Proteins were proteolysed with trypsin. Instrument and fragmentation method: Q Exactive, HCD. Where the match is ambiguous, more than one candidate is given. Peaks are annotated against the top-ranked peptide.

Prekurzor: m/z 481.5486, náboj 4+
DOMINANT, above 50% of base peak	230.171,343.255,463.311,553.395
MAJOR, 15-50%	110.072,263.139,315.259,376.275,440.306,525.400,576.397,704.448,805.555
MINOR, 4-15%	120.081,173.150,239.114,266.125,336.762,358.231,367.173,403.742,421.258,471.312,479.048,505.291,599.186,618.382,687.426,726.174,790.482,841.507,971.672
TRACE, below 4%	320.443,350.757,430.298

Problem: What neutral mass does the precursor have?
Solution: 1922.165 Da. Working: subtract the proton mass 1.00728 from the m/z, then multiply by 4.

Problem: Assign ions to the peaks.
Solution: 376.275 = y1, 463.311 = y2, 576.397 = y3, 704.448 = y4, 841.507 = y5, 421.258 = y5++, 343.255 = b1, 440.306 = b2, 553.395 = b3, 687.426 = y4-NH3, 315.259 = a1, 525.400 = a3, 239.114 = internal TH, 266.125 = internal HQ, 367.173 = internal THQ, 110.072 = H immonium, 230.171 = cleaved tag

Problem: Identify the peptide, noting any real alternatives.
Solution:
* (tmt)-IPLLSDLTHQISK(tmt) (high)